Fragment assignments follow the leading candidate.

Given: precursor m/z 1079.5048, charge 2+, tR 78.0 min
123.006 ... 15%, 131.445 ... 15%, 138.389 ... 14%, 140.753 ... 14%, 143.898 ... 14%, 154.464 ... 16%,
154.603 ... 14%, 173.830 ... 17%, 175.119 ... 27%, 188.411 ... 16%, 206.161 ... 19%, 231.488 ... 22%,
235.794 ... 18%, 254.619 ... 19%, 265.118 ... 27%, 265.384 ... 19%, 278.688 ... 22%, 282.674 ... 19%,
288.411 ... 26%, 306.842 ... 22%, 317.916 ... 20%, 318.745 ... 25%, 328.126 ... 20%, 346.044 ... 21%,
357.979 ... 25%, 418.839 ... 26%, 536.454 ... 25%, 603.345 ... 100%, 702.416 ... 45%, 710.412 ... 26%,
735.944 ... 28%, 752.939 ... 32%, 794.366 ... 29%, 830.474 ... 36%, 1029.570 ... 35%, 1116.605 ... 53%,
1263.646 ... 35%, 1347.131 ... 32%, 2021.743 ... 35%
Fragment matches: 175.119 = y1 +R, 603.345 = y5, 702.416 = y6 +V, 830.474 = y7 +Q, 1029.570 = y9 +AQ, 1116.605 = y10 +S, 1263.646 = y11 +M[+15.9949], 265.118 = a2
Shortlist:
1. EYTSADDLM[+15.9949]SAQQVSDLLR (confidence 90%)
Modifications: oxidation on M9
Error: +2.5 ppm
Cleavages seen: 7 of 18
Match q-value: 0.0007
Protein: Polysaccharide biosynthesis protein (THSYN_28810, A0A2K8UG56)
Protein's organism: Candidatus Thiodictyon
Residues the ladder does not order: E1-L8, A11-Q12, S15-L18

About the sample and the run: This one is from Candidatus Thiodictyon syntrophicum str. Cad16. Sample conditions: strain: Cad16T; genome: GCA_002813775.1; material: cells from in situ dialysis bag culture; medium: autotrophic Pfennig's medium II; setting: Lake Cadagno chemocline, in situ. The protein sample was treated with trypsin for digestion. The instrument was Q Exactive, and the fragmentation method was HCD.